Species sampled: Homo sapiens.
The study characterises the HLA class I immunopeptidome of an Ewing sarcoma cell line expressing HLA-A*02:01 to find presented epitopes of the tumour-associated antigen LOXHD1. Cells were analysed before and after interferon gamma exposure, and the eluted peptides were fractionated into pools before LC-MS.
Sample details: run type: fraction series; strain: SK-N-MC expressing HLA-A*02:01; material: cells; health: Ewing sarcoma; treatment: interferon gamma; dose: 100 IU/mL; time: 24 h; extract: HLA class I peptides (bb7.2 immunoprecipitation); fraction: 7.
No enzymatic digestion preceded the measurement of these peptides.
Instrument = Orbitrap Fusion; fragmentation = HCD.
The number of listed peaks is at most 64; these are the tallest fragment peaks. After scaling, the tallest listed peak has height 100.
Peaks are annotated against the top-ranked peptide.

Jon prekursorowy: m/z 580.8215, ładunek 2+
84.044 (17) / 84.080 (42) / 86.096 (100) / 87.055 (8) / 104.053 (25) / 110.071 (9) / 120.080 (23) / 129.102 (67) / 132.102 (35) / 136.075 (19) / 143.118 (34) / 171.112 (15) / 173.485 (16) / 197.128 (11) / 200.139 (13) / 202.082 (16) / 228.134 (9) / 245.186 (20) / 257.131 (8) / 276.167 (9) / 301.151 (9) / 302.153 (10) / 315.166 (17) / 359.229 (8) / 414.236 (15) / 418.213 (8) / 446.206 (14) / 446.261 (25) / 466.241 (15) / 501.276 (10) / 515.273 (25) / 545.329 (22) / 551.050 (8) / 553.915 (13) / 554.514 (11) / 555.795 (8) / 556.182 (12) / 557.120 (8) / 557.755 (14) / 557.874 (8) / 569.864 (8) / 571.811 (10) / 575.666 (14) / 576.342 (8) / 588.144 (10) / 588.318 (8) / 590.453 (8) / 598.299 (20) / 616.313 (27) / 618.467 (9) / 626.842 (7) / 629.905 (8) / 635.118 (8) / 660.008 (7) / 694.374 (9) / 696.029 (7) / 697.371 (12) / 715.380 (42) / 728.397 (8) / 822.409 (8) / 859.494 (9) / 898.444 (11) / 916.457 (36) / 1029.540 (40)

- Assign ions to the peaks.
  132.10 = y1 +L | 245.19 = y2 +L | 359.23 = y3 +N | 446.26 = y4 +S | 545.33 = y5 +V | 859.49 = y9 | 171.11 = b2 +GL | 302.15 = b3 +M | 446.21 = b5 +GS | 616.31 = b7 +GI | 715.38 = b8 +V | 916.46 = b10 +SN | 1029.54 = b11 +L | 598.30 = b7-H2O | 697.37 = b8-H2O | 898.44 = b10-H2O | 143.12 = a2 | 418.21 = a5 | 588.32 = a7 | 571.81 = parent-H2O 2+ | 200.14 = internal-NL-CO | 202.08 = internal-SN | 228.13 = internal-NL | 301.15 = internal-VSN | 315.17 = internal-SNL | 414.24 = internal-IVSN | 86.10 = imm L/I | 87.06 = imm N | 104.05 = imm M

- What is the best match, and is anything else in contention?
  1) GLMGSGIVSNLL [0.99]

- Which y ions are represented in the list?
  y1, y2, y3, y4, y5 and y9.

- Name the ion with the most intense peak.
  Ion imm L/I is the peak at m/z 86.096: the immonium ion of leucine or isoleucine.

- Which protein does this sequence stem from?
  Cytokine-like nuclear factor N-PAC (GLYR1, Q49A26), residues 276 to 287.

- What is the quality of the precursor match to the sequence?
  Compared with the calculated m/z (580.8208), the error amounts to +1.2 ppm.